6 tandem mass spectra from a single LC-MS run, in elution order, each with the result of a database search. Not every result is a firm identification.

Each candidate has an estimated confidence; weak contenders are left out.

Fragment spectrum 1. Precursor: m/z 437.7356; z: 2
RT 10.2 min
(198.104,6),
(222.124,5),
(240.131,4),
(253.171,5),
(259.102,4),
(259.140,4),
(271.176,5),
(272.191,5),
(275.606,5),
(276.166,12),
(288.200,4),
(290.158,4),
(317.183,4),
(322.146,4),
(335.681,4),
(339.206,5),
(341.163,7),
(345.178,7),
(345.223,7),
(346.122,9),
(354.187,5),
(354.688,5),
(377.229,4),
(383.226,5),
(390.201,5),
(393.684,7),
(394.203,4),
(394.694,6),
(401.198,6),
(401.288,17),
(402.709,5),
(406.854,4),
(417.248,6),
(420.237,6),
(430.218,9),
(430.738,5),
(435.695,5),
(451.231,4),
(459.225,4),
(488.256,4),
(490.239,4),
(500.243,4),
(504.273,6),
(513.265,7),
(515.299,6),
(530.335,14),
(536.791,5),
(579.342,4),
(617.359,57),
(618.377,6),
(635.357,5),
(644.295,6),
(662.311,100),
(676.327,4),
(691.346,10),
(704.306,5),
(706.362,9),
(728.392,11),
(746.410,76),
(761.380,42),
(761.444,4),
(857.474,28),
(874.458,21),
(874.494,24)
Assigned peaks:
- 662.31: y6
- 761.38: y7
- 874.46: precursor
- 276.17: y2
- 644.30: y6-H2O
- 259.14: y2-NH3
- 459.23: y4-NH3
Best candidate: IVGEAETR, tentative
Measured neutral mass: 873.457 Da

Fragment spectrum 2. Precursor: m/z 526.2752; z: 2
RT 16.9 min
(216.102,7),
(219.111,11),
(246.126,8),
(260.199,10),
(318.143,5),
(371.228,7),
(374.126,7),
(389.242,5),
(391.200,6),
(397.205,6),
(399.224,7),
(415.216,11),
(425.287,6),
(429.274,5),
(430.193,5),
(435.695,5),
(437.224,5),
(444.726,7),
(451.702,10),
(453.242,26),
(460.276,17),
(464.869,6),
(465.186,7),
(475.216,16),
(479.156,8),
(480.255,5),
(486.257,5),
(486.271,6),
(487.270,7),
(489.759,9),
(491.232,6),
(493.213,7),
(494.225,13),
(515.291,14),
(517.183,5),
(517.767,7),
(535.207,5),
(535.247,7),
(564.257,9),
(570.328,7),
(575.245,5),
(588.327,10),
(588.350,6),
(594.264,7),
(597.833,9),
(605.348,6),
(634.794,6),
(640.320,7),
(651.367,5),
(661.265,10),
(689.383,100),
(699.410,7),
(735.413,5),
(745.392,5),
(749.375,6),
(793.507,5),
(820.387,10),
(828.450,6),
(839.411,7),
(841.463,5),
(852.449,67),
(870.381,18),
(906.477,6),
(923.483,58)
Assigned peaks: -
Best candidate: none found
Measured neutral mass: 1050.536 Da

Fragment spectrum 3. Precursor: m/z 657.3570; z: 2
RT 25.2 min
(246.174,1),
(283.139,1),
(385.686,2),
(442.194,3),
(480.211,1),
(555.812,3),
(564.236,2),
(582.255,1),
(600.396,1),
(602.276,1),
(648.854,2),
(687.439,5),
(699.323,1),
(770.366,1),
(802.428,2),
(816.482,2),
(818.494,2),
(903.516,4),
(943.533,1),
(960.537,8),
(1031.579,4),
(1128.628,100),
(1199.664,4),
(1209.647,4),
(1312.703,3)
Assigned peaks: -
Best candidate: not identified
Measured neutral mass: 1312.699 Da

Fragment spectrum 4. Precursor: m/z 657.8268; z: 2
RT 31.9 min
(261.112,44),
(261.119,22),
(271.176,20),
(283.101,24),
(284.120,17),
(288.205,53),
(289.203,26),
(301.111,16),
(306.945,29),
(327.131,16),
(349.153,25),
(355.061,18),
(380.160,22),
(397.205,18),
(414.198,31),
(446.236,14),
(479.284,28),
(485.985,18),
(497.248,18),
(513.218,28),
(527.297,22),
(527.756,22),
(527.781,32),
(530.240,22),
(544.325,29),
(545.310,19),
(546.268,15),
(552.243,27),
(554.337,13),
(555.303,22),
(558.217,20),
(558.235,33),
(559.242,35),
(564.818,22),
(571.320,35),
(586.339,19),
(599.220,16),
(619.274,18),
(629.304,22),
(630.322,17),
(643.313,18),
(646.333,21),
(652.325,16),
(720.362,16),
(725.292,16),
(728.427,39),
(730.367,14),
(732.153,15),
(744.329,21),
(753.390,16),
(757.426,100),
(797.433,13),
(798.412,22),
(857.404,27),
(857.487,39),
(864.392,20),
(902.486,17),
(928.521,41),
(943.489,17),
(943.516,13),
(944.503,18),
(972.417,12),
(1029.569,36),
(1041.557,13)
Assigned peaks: -
Best candidate: unassigned
Measured neutral mass: 1313.639 Da

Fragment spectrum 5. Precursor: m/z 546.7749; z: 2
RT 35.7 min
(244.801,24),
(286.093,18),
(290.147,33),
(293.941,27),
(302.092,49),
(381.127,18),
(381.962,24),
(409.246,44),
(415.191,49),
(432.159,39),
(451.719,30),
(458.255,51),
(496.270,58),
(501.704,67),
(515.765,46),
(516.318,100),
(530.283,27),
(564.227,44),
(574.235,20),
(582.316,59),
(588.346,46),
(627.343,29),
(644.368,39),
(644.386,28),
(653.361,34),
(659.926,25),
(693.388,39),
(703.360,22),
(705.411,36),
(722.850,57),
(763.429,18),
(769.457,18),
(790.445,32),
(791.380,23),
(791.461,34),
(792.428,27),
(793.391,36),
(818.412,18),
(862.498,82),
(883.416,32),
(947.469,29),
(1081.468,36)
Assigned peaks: -
Best candidate: no reliable match
Measured neutral mass: 1091.535 Da

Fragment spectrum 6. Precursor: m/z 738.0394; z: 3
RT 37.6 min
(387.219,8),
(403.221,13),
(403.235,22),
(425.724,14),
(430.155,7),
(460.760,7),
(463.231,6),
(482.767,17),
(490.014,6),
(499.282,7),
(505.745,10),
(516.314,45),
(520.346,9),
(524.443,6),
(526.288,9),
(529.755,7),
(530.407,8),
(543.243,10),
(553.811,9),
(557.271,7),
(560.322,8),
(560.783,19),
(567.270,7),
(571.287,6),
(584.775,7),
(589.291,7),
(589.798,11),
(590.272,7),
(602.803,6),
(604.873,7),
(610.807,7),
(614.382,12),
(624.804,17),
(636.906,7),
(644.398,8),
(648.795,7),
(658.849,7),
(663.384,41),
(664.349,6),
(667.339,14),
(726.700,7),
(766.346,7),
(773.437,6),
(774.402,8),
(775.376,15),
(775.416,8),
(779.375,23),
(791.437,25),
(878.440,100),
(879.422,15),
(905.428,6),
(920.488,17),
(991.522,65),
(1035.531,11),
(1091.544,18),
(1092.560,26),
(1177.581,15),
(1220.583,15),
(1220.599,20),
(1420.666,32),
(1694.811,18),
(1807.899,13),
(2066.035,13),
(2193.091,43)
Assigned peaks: -
Best candidate: no reliable match
Measured neutral mass: 2211.096 Da
Several fragments fit a peptide of similar m/z: LGEHNIDVLEGNEQFINAAK [z=3] - y5 516.31, y6 663.38, y7 791.44, b8 878.44, y8 920.49, b9 991.52, y10 1091.54, b11 1177.58, y11 1220.58, b13 1420.67

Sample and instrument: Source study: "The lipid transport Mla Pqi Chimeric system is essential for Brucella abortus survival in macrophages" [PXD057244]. Taxon: Brucella abortus. Recorded for this sample: material: cell lysate; extract: Strep-tag affinity pull-down of MpcA (MagStrep XT beads). The protease here was trypsin. The peptides were measured on timsTOF Pro.